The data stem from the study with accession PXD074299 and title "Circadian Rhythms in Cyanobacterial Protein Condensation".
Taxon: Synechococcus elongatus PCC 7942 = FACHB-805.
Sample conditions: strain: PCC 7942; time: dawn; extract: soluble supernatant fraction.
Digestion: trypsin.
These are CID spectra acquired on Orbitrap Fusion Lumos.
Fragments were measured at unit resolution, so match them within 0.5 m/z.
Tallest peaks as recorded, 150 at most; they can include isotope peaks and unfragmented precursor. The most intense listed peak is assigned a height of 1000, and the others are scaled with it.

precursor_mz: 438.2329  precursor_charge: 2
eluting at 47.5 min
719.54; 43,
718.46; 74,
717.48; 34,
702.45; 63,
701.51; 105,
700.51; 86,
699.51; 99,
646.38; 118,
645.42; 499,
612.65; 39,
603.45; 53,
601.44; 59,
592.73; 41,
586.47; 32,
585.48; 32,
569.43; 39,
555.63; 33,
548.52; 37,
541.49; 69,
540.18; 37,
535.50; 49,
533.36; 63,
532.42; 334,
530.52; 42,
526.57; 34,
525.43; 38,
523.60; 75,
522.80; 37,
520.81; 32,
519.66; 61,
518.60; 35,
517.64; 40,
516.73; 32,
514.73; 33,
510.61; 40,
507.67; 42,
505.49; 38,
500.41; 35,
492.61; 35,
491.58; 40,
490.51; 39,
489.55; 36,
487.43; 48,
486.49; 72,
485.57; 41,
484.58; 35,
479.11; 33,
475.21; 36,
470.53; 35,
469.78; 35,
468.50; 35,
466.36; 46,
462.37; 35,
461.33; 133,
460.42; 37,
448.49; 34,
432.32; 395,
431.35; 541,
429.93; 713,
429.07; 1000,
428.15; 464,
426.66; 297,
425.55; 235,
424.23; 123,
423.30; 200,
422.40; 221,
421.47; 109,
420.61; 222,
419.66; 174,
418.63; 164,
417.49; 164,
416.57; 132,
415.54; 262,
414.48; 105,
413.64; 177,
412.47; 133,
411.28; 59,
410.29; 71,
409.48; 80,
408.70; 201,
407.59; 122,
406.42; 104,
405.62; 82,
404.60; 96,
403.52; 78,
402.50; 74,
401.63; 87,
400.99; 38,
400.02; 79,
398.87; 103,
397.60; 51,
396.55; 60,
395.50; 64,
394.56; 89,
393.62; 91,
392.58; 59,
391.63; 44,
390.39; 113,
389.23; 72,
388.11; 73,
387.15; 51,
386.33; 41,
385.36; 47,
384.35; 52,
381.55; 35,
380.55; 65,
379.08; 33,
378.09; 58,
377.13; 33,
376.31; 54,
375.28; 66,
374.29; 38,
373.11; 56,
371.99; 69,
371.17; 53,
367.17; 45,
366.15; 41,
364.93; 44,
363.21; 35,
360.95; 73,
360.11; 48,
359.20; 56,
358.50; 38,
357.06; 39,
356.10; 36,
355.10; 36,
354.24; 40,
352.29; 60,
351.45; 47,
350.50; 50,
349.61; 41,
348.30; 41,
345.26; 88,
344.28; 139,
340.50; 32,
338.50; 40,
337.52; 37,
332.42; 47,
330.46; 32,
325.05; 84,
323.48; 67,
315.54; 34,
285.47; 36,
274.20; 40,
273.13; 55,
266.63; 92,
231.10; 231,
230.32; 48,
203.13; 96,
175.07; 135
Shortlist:
* TEIAAQSR	0.95
PTMs: none
Precursor error: +0.5 ppm
Matched intensity: 21%
Protein: Plastoquinone biosynthesis coenzyme/ Coq4 family protein (Synpcc7942_0304, Q31RI3)
Species: Synechococcus elongatus
Residues whose order the peaks leave open: T1-E2, Q6-S7
Fragment matches: 429.07 (prec-H2O²⁺) | 645.42 (y6) | 532.42 (y5) | 231.10 (b2) | 344.28 (b3) | 175.07 (y1) | 461.33 (y4) | 646.38 (y6 isotope) | 390.39 (y3) | 701.51 (b7) | 203.13 (a2) | 533.36 (y5 isotope) | 462.37 (y4 isotope)